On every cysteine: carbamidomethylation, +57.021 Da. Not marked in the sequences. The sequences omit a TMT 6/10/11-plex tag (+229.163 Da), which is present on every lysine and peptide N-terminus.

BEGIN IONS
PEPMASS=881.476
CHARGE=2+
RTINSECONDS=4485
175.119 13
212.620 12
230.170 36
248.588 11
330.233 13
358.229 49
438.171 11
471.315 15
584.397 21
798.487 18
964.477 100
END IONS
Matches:
#1 QIIVDPLSFSEER (0.90)
Chemical formula: C76[13C]4H129N18[15N]O25; Bond coverage: 5 of 12; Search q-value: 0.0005; Protein match: Catenin alpha-1 (ctnna1, Q9PVF8); Location: 288-300; Observed mass: 1760.937 Da; Order taken from the database: V4-D5, P6-E12
Annotation: 175.119 = y1, 230.170 = intact tag, 330.233 = a1, 358.229 = b1, 471.315 = b2, 584.397 = b3, 798.487 = b5, 964.477 = y8

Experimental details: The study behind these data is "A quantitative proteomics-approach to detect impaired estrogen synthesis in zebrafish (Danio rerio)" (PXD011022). Taxonomy: Danio rerio. The sample: material: testis; time: 21 days exposure. The protein sample was treated with trypsin for digestion. Spectra from Q Exactive.